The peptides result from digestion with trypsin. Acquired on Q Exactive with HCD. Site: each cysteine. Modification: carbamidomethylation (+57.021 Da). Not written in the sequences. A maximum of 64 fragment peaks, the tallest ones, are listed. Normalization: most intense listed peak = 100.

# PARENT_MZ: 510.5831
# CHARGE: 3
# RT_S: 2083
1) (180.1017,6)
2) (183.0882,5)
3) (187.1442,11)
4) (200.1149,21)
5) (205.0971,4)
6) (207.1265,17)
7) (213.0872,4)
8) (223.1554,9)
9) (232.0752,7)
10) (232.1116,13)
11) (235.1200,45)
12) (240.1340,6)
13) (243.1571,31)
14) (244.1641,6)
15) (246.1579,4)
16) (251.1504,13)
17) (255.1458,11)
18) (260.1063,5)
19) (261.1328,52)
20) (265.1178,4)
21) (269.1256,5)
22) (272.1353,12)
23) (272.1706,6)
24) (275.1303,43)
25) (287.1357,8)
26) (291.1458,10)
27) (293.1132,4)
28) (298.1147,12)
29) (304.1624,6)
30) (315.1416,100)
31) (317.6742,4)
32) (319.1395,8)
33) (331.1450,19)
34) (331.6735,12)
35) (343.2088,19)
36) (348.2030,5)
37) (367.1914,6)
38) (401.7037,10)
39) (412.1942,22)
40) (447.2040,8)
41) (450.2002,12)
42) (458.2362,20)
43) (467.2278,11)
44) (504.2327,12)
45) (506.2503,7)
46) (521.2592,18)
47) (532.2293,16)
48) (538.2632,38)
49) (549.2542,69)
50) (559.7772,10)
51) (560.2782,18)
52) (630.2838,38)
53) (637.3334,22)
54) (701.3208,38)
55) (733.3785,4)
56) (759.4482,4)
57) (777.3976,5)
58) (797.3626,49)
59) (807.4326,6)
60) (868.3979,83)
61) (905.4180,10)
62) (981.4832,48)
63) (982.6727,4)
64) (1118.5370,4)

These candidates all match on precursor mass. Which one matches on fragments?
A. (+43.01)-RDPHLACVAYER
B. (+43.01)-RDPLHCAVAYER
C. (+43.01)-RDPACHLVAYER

(+43.01)-RDPHLACVAYER, listed as A. Matches among the b and y ions: 18 for A, 12 for B and 10 for C.

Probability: 90%
Fragment ions:
200.1149: b1
207.1265: int. PH-CO
213.0872: int. DP
223.1554: int. HL-CO
232.0752: int. AC
232.1116: int. CV-CO
235.1200: int. PH
251.1504: int. HL
260.1063: int. CV
265.1178: int. YE-CO
275.1303: b4++
287.1357: y2-NH3
293.1132: int. YE
298.1147: b2-NH3
304.1624: y2
315.1416: b2
331.1450: int. ACV
331.6735: b5++
348.2030: int. PHL
367.1914: b6++
412.1942: b3
447.2040: b7++
450.2002: y3-NH3
467.2278: y3
521.2592: a4
532.2293: b4-NH3
538.2632: y4
549.2542: b4
559.7772: y9++
637.3334: y5
733.3785: b6
797.3626: y6
868.3979: y7
981.4832: y8
1118.5370: y9